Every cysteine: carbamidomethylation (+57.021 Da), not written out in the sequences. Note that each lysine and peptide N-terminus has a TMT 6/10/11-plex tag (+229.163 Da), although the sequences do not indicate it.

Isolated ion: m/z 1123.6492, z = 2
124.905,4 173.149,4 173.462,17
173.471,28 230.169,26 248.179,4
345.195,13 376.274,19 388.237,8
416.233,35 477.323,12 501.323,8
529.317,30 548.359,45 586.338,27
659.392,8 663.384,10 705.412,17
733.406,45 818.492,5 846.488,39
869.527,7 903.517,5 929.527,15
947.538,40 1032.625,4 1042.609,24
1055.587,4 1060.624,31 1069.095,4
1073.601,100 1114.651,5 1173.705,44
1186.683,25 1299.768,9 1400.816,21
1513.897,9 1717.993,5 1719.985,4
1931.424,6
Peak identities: y8 1073.601, b5 733.406, y3 548.359, b9 1173.705, b7 947.538, b6 846.488, b2 416.233, b8 1060.624, b3 529.317, b4 586.338, whole tag 230.169, y9 1186.683, b8-H2O 1042.609, y11 1400.816, y1 376.274, a5 705.412, b7-H2O 929.527, b1 345.195, y2 477.323, y4 663.384, y10 1299.768, y12 1513.897, a3 501.323, a2 388.237, a6 818.492, precursor-H2O++ 1114.651, y14 1717.993, y8-H2O 1055.587, a8 1032.625
Suggested sequence: DAIGFITLLPEIADATK (firm, 99%)
Modifications: only the fixed ones
Molecular formula: C98[13C]8H174N20[15N]2O30
Theoretical neutral mass: 2245.2975 Da
Share of listed intensity explained: 88%
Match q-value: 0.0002
From protein: Nitronate monooxygenase domain-containing protein (CTHT_0074680, G0SI66)

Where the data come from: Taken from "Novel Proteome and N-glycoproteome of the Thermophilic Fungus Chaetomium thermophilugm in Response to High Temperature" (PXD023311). Taxonomy: Thermochaetoides thermophila. Enzymatic digestion was performed using trypsin. Instrument: Q Exactive Plus; fragmentation: HCD.